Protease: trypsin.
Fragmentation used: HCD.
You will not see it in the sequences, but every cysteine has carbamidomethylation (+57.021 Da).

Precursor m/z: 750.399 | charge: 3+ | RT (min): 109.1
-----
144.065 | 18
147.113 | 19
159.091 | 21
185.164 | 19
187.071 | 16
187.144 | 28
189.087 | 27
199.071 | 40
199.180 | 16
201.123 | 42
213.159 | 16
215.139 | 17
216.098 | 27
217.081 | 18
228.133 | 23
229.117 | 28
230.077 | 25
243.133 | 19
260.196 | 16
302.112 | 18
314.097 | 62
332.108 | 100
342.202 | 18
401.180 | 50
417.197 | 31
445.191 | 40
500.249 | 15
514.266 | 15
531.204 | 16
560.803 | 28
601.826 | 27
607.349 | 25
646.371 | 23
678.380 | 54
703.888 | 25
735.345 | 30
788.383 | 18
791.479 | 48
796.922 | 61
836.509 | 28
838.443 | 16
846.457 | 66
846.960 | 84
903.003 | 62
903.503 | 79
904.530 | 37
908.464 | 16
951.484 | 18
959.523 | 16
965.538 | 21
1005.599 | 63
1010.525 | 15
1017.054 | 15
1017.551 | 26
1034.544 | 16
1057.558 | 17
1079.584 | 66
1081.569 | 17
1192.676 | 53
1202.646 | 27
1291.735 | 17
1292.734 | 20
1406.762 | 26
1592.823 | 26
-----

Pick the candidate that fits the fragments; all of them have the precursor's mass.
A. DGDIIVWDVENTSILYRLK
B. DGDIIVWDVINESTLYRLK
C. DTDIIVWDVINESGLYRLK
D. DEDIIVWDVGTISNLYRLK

Pick C, DTDIIVWDVINESGLYRLK. b and y ions with a match: 2 for A, 2 for B, 17 for C and 2 for D.

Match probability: 99%
Explained peaks:
147.113	y1
260.196	y2
965.538	y8
1079.584	y9
1192.676	y10
1291.735	y11
646.371	y11 2+
1406.762	y12
703.888	y12 2+
1592.823	y13
796.922	y13 2+
846.457	y14 2+
903.003	y15 2+
1017.054	y17 2+
217.081	b2
332.108	b3
445.191	b4
199.071	b2-H2O
314.097	b3-H2O
189.087	a2
417.197	a4
185.164	internal-IV-CO
201.123	internal-DI-CO
213.159	internal-IV
228.133	internal-IN
229.117	internal-DI
302.112	internal-WD
342.202	internal-DII
401.180	internal-VWD
500.249	internal-VWDV
514.266	internal-IVWD
159.091	imm W
846.960	y14 2+ iso1
903.503	y15 2+ iso1
1017.551	y17 2+ iso1
1292.734	y11 iso1